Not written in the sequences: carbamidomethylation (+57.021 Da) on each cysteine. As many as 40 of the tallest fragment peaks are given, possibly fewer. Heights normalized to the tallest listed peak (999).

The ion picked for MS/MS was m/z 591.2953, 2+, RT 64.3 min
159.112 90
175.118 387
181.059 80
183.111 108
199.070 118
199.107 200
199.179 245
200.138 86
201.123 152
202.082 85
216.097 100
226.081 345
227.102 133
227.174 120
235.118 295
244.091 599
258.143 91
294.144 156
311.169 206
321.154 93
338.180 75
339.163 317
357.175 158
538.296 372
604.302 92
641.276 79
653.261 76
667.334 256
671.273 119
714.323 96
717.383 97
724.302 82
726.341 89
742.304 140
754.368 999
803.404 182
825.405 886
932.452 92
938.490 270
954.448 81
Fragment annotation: [(175.118, "y1 +R"), (338.180, "y2 +Y"), (538.296, "y4 +SL"), (667.334, "y5 +E"), (754.368, "y6 +S"), (825.405, "y7 +A"), (938.490, "y8 +L"), (244.091, "b2 +EN"), (357.175, "b3 +L"), (321.154, "y2-NH3"), (226.081, "b2-H2O"), (339.163, "b3-H2O"), (216.097, "a2"), (183.111, "SL-H2O internal"), (201.123, "SL internal")]
Hits: {"ENLASESLYR": 0.99}
Mods: none
Monoisotopic mass: 1180.5724 Da
Error: +3.1 ppm
Intensity explained: 62%
Bond coverage: 7 of 9
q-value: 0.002
Neutral mass: 1180.576 Da

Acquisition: The proteins underwent trypsin digestion. Measurements were performed with Q Exactive as the instrument.